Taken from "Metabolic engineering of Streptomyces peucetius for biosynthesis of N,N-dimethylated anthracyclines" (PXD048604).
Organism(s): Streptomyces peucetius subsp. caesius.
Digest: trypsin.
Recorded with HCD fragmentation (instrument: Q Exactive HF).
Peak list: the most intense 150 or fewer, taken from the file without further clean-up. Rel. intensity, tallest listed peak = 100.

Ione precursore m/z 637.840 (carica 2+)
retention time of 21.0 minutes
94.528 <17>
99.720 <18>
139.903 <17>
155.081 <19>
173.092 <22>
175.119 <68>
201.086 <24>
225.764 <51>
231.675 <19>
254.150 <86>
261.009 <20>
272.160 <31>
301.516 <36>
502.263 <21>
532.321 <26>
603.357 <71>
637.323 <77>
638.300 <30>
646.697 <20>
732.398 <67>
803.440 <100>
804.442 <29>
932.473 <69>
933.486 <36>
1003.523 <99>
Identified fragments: {"175.119": "y(1)", "532.321": "y(4)", "603.357": "y(5)", "732.398": "y(6)", "803.440": "y(7)", "932.473": "y(8)", "1003.523": "y(9)", "502.263": "y(9)^2+", "173.092": "b(2)", "272.160": "b(3)", "155.081": "b(2)-H2O", "254.150": "b(3)-H2O", "201.086": "internal AE", "804.442": "y(7) M+1"}
Sequence: ATVAEAEAATK[+57.0215]R, medium